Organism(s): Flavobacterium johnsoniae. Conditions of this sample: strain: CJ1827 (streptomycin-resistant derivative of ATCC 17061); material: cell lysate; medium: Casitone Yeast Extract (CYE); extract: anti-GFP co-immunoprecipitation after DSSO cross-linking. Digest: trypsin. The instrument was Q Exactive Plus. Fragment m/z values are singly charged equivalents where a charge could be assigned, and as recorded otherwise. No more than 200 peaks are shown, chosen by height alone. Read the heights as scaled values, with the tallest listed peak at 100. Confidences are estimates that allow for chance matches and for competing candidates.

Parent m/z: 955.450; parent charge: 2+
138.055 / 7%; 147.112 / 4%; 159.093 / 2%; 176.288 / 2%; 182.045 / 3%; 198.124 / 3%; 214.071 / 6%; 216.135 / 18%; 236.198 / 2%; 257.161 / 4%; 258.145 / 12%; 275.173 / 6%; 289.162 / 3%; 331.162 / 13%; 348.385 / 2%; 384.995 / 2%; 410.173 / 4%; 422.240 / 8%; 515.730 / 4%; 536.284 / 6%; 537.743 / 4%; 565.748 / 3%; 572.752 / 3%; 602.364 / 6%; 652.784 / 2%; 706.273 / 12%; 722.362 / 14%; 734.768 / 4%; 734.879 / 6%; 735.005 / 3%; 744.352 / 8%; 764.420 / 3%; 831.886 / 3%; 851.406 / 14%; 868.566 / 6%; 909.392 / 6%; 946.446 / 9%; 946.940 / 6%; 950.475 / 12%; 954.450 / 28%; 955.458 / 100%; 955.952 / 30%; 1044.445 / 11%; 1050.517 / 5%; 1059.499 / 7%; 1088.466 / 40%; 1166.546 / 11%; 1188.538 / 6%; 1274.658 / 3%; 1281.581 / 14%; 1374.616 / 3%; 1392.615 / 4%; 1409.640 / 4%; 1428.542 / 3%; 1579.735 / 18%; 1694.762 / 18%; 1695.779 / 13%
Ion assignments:
| m/z | ion |
|---|---|
| 147.112 | y1 +K |
| 275.173 | y2 +Q |
| 422.240 | y3 +F |
| 536.284 | y4 +N |
| 722.362 | y5 +W |
| 851.406 | y6 +E |
| 950.475 | y7 +V |
| 1166.546 | y9 +SE |
| 1281.581 | y10 +D |
| 1409.640 | y11 +Q |
| 1579.735 | y13 +GL |
| 1694.762 | y14 +N(+0.98) |
| 216.135 | b2 +SK |
| 331.162 | b3 +N(+0.98) |
| 744.352 | b7 |
| 1059.499 | b10 +SEV |
| 1188.538 | b11 +E |
| 1374.616 | b12 +W |
| 257.161 | y2-H2O |
| 258.145 | y2-NH3 |
| 1392.615 | y11-NH3 |
| 198.124 | b2-H2O |
| 946.446 | precursor-H2O++ |
| 159.093 | imm W |
| 946.940 | precursor-H2O++ isotope |
| 1695.779 | y14 isotope |
Candidate peptides: {"SKN(+0.98)GLQDSEVEWNFQK": "high"}
Mods: deamidation on N3
Chemical formula: C83H124N22O30
Calculated mass: 1908.8854 Da
Cleavages seen: 12 of 15
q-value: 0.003
Measured neutral mass: 1908.885 Da
Order not fixed by the main ion series: S1-K2, G4-L5, S8-E9